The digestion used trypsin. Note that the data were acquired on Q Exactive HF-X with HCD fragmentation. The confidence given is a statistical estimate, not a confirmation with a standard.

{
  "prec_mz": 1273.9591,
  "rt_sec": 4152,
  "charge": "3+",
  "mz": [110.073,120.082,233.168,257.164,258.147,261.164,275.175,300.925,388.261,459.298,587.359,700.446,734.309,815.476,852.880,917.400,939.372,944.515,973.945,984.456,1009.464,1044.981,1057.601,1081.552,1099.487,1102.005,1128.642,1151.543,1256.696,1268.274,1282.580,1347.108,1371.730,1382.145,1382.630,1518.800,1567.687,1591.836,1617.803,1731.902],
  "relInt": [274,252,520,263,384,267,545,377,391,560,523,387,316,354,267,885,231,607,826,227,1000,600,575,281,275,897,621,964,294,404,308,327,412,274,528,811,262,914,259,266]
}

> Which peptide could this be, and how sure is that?
- FIENDDIHDYAAYHELAANVFDQAIEDIQAIQK (99%)

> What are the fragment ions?
immonium H	110.07
immonium F	120.08
a2+	233.17
y2-H2O+	257.16
y2-NH3+	258.15
b2+	261.16
y2+	275.18
y3+	388.26
y4+	459.30
y5+	587.36
y6+	700.45
b6+	734.31
y7+	815.48
b14++	852.88
b15++	917.40
y8+	944.52
b16++	973.95
b8+	984.46
b17++	1009.46
b18++	1044.98
y9+	1057.60
b9+	1099.49
b19++	1102.01
y10+	1128.64
b20++	1151.54
y11+	1256.70
precursor-NH3+++	1268.27
b22++	1282.58
y12+	1371.73
b24++	1382.15
y13+	1518.80
b13+	1567.69
y15+	1731.90

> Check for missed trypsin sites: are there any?
No, none.

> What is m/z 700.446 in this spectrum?
mz=700.446; ion=y6+; description=the last 6 residues (IQAIQK), charge 1+

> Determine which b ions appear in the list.
b2, b6, b8, b9, b13, b14, b15, b16, b17, b18, b19, b20, b22 and b24.